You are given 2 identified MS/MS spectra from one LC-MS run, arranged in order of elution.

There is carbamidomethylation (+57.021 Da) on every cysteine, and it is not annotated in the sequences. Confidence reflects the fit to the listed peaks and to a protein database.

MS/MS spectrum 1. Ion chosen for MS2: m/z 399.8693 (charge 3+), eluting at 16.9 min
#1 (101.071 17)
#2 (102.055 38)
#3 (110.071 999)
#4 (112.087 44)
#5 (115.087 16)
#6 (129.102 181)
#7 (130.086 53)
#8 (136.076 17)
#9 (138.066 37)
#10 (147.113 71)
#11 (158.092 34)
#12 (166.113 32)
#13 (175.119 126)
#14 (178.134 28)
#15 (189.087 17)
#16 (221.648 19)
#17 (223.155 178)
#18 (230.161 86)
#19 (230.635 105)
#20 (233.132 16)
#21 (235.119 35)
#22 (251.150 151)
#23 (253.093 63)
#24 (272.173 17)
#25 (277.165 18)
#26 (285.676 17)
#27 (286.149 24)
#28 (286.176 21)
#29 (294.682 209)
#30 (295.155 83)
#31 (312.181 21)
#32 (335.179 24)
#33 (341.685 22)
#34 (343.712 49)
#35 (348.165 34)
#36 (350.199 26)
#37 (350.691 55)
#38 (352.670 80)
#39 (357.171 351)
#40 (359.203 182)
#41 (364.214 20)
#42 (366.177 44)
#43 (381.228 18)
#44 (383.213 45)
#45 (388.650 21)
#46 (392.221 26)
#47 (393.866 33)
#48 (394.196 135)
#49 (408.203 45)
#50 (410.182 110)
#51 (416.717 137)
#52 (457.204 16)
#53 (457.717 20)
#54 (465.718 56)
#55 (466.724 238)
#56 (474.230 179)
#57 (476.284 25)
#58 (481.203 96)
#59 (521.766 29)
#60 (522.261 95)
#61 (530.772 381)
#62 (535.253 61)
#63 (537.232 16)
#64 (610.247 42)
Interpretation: HLDDEERRK, confident
PTMs: none | Calculated mass: 1196.5898 Da | Bond coverage: 7 of 8 | Residues whose order the peaks leave open: none
Identified fragments:
102.06: immonium E
110.07: immonium H
112.09: immonium R-17
129.10: y1-18
130.09: y1-17
147.11: y1
221.65: y3-17(2+)
223.16: a2
230.16: y3(2+)
251.15: b2
285.68: y4-18(2+)
286.15: internal ER
294.68: y4(2+)
348.17: b3-18
350.20: y5-18(2+)
350.69: y5-17(2+)
359.20: y5(2+)
366.18: b3
393.87: precursor-18(3+)
394.20: precursor-17(3+)
408.20: y6-17(2+)
416.72: y6(2+)
465.72: y7-17(2+)
474.23: y7(2+)
481.20: b4
521.77: y8-18(2+)
522.26: y8-17(2+)
530.77: y8(2+)
610.25: b5

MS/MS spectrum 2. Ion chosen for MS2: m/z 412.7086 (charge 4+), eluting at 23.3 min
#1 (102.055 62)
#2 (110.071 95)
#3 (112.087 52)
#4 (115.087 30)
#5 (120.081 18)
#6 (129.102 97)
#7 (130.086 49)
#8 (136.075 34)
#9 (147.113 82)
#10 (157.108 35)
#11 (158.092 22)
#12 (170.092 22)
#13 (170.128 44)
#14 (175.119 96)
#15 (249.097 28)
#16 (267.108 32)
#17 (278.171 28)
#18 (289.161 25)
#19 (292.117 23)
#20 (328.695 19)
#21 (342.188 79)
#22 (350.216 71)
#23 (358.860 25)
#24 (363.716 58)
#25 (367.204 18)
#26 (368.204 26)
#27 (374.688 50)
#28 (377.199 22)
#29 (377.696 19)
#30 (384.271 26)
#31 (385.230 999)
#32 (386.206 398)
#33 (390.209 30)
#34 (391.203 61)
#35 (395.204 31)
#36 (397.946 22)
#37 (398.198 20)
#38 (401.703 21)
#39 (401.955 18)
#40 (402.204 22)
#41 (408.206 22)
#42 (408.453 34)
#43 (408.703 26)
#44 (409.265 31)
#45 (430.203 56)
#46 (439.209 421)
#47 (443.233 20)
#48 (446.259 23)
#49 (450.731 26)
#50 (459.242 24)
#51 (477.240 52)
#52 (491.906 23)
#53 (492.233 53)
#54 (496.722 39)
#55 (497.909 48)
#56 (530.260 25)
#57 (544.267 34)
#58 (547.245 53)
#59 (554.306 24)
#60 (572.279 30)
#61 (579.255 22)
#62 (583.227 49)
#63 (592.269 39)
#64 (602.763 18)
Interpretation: RRIETDERDSTNR, confident
PTMs: none | Calculated mass: 1646.8085 Da | Bond coverage: 11 of 12 | Residues whose order the peaks leave open: I3-E4
Identified fragments:
102.06: immonium E
112.09: immonium R-17
157.11: b2(2+)
158.09: y1-17
175.12: y1
278.17: b4(2+)
289.16: y2
328.70: b5(2+)
374.69: y6(2+)
377.20: b6-18(2+)
377.70: b6-17(2+)
386.21: b6(2+)
390.21: y3
408.21: precursor-18(4+)
408.45: precursor-17(4+)
408.70: precursor-17(4+) M+1
409.27: b3-17
430.20: y7-18(2+)
439.21: y7(2+)
450.73: b7(2+)
477.24: y4
491.91: b12(3+)
496.72: y8(2+)
497.91: y12(3+)
547.25: y9(2+)
592.27: y5
602.76: y10-18(2+)

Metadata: Sampled organism(s): Homo sapiens. Experimental condition: material: cell line; strain: TYKNUCP. enzyme=trypsin. Fragmentation type: HCD.